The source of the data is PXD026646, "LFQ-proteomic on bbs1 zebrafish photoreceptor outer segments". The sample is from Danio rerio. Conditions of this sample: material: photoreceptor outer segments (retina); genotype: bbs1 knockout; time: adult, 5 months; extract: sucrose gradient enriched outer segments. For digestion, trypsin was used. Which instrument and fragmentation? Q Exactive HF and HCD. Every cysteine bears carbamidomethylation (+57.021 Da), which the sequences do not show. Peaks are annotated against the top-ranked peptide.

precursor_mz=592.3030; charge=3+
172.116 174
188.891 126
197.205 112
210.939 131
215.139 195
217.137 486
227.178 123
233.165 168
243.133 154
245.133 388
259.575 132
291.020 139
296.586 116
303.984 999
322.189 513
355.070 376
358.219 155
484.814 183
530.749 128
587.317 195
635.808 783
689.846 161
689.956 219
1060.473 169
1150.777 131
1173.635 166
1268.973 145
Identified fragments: [(322.189, "y2"), (1060.473, "y8"), (530.749, "y8^2"), (635.808, "y10^2"), (245.133, "b2"), (358.219, "b3"), (217.137, "a2")]
Putative IDs:
1) MLLFPLTQQHEDFR 90%
Formula: C81H123N21O22S | Theoretical neutral mass: 1773.8872 Da | Precursor mass error: -0.0 ppm | Matched intensity: 39% | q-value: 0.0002 | Source protein: Ubiquitin carboxyl-terminal hydrolase (uchl1, Q7ZTI4) | Location: 50-63 | Residues whose order the peaks leave open: M1-L2, P5-L6, T7-D12, F13-R14